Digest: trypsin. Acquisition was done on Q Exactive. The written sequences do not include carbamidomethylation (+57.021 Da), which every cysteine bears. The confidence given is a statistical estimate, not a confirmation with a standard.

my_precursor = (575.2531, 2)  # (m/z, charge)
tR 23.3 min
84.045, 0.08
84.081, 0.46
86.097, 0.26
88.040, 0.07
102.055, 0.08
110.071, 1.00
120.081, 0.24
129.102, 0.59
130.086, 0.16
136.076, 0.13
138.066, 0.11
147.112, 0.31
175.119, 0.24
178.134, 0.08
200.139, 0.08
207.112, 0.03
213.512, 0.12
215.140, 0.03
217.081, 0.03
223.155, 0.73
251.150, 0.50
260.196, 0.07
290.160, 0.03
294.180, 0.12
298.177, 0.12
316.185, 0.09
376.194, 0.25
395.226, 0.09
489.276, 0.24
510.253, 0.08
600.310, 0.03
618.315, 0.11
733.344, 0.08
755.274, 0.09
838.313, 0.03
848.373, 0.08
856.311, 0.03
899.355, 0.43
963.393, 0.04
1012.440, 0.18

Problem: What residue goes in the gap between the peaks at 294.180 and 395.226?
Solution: It works out to 101.046, which fits threonine (T) (residue mass 101.048).

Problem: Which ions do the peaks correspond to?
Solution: 84.08 is K-17 immonium | 86.10 is L/I immonium | 88.04 is D immonium | 110.07 is H immonium | 120.08 is F immonium | 129.10 is y1-18 | 130.09 is y1-17 | 147.11 is y1 | 217.08 is DT internal | 223.16 is a2 | 251.15 is b2 | 290.16 is b3-18 | 294.18 is y2 | 395.23 is y3 | 510.25 is y4 | 755.27 is b7 | 838.31 is b8-18 | 856.31 is b8 | 899.36 is y8 | 1012.44 is y9

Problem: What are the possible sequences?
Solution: HLGGCDDTFK
Confidence: 99%
Alternative assignments: -

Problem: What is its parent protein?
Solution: Uncharacterized protein (DPMN_121039, A0A9D4JP42), residues 127 to 136.

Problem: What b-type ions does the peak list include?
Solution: b2, b7 and b8.

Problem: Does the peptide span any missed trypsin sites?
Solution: None present.